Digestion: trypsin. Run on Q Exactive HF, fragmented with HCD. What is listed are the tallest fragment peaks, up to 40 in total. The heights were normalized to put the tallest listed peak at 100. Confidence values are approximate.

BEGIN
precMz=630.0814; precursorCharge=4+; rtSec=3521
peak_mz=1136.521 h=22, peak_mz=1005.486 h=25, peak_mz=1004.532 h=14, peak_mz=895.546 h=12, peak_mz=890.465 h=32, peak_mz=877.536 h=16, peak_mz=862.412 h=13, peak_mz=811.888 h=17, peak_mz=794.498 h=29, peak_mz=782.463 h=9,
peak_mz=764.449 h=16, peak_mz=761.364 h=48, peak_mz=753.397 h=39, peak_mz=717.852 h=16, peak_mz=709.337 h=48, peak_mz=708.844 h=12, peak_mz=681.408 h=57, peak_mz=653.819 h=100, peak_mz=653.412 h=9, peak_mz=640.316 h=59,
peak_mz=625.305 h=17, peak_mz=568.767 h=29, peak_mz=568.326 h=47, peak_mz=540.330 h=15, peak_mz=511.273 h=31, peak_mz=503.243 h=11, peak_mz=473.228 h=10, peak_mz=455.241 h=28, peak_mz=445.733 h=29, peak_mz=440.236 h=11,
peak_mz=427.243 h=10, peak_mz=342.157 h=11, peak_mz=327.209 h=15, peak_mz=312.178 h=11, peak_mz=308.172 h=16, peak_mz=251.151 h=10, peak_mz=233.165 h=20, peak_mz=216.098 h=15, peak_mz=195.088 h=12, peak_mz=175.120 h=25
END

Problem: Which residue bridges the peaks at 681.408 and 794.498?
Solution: Taking the difference yields 113.090, in agreement with leucine or isoleucine (L/I), residue mass 113.084.

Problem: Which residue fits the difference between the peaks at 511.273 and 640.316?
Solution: The gap equals 129.043 and corresponds to glutamate (E), which has a residue mass of 129.043.

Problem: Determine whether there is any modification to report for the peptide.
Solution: No modifications to list.

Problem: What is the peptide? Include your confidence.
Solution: LFGHIILTTSQGIMDHIEAQHR, 99%

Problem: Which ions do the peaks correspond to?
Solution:
175.120  y1
195.088  int(GH)
216.098  int(SQ)
233.165  a2
251.151  int(HI)
308.172  int(GHI)
312.178  y2
342.157  int(FGH)
427.243  a4
440.236  y3
445.733  y7(2+)
455.241  b4
503.243  y8(2+)
511.273  y4
540.330  a5
568.326  b5
568.767  y9(2+)
625.305  y10(2+)
640.316  y5
653.412  a6
653.819  y11(2+)
681.408  b6
708.844  y12-H2O(2+)
709.337  y12-NH3(2+)
717.852  y12(2+)
753.397  y6
761.364  y13(2+)
794.498  b7
811.888  y14(2+)
862.412  y15(2+)
877.536  b8-H2O
890.465  y7
895.546  b8
1005.486  y8
1136.521  y9

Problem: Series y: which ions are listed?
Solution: y1, y2, y3, y4, y5, y6, y7, y8, y9, y10, y11, y12, y13, y14 and y15.

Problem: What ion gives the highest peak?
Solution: The ion y11(2+) gives the peak at m/z 653.819; it corresponds to the last 11 residues (GIMDHIEAQHR), charge 2+.